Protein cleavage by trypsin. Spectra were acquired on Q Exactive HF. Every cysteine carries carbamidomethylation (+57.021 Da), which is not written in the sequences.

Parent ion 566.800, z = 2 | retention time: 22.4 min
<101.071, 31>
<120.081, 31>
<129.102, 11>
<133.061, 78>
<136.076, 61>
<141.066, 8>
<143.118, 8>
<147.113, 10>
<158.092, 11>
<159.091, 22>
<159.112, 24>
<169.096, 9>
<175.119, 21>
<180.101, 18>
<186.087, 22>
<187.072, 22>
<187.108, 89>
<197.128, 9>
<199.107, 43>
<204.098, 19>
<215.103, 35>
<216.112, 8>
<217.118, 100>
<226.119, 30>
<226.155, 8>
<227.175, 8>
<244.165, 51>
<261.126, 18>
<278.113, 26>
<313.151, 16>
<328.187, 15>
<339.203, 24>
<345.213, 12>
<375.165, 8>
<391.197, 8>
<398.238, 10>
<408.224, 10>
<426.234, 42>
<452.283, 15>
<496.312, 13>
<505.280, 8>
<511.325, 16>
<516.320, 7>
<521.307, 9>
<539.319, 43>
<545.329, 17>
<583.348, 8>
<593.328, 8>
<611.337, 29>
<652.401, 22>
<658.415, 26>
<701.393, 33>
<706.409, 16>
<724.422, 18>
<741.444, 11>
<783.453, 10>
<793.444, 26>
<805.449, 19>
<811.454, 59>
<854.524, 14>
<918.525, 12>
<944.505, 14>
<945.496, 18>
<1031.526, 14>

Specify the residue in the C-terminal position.
That is asparagine (N).

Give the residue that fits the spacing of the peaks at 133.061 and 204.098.
A residue mass of 71.037, that of alanine (A), matches the observed gap of 71.037.

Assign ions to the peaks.
ion	m/z
immonium Q	101.07
y1	133.06
immonium Y	136.08
y2-H2O	186.09
y2-NH3	187.07
y2	204.10
b3	313.15
int(PQL)	339.20
int(IYN)	391.20
a4	398.24
b4-H2O	408.22
b4	426.23
a5	511.33
b5-H2O	521.31
b5	539.32
b6	652.40

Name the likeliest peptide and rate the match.
SPQLLIYNAN
Certainty: fairly high, 90%

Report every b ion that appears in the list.
b3, b4, b5 and b6.

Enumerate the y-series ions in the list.
y1 and y2.